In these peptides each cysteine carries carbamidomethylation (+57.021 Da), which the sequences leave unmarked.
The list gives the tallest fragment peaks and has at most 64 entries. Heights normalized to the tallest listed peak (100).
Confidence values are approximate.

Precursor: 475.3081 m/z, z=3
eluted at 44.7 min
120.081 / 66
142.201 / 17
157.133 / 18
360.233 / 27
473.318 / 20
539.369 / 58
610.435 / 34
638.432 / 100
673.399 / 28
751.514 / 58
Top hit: VRLGLVLAEIGRK
How sure: 90%
Modifications: none; Elemental formula: C64H118N20O16; Error: -0.7 ppm; Matched intensity: 92%; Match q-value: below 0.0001; Organism: Caulobacter vibrioides; Neutral mass: 1422.902 Da
Peak assignments: 120.081 is b2-NH3++, 360.233 is y3+, 473.318 is y4+, 539.369 is b5+, 610.435 is a6+, 638.432 is b6+, 673.399 is y6+, 751.514 is b7+

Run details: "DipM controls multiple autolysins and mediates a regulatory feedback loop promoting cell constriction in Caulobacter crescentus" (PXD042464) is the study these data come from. Sample from Caulobacter vibrioides. The sample: strain: NA1000 derivative; material: cells; extract: anti-FLAG co-immunoprecipitation after formaldehyde crosslinking. The peptides come from proteins digested with trypsin. Fragment spectra were generated by HCD and measured on Q Exactive Plus.